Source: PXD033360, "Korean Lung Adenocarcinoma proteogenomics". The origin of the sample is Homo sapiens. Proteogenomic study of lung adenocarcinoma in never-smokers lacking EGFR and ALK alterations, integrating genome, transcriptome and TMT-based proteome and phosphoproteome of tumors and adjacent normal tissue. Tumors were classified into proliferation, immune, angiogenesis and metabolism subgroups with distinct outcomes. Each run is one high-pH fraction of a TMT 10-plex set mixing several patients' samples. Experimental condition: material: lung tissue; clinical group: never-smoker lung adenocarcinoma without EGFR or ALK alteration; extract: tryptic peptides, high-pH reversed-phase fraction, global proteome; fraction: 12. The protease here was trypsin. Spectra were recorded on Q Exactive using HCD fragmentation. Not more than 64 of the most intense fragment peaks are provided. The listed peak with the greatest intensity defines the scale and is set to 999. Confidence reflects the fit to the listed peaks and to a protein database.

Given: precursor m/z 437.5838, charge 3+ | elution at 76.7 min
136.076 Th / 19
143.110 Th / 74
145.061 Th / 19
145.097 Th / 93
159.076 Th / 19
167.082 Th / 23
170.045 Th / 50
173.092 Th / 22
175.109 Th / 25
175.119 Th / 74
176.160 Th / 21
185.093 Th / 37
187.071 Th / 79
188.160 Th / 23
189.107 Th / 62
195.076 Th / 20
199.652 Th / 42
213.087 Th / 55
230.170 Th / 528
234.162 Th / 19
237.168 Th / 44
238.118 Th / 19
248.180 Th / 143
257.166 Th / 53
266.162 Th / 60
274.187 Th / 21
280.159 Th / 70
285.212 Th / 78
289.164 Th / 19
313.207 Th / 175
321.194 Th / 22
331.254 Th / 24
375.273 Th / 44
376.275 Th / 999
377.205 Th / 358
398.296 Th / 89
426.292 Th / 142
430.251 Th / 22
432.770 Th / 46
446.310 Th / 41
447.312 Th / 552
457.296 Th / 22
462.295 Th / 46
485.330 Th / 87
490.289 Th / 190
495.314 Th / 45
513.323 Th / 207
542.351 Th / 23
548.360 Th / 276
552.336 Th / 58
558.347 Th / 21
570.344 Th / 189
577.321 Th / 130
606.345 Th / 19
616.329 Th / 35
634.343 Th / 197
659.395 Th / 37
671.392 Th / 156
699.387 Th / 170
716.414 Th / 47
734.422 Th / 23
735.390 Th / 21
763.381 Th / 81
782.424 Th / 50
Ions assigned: y1 (376.28), y2 (447.31), y5 (734.42), b1 (377.21), b3 (577.32), b5 (735.39), y3-H2O (558.35), y5-H2O (716.41), b3-CH4SO (513.32), b5-CH4SO (671.39), intact tag (230.17)
First choice: (+229.16)-M(+15.99)TVASEAK(+229.16) (98%)
Molecular formula: C50[13C]8H101N11[15N]2O18S; Precursor mass error: -1.6 ppm; Explained intensity: 47%; Bonds covered: 5 of 7; Species: Homo sapiens; Order not fixed by the main ion series: T2-V3, A4-S5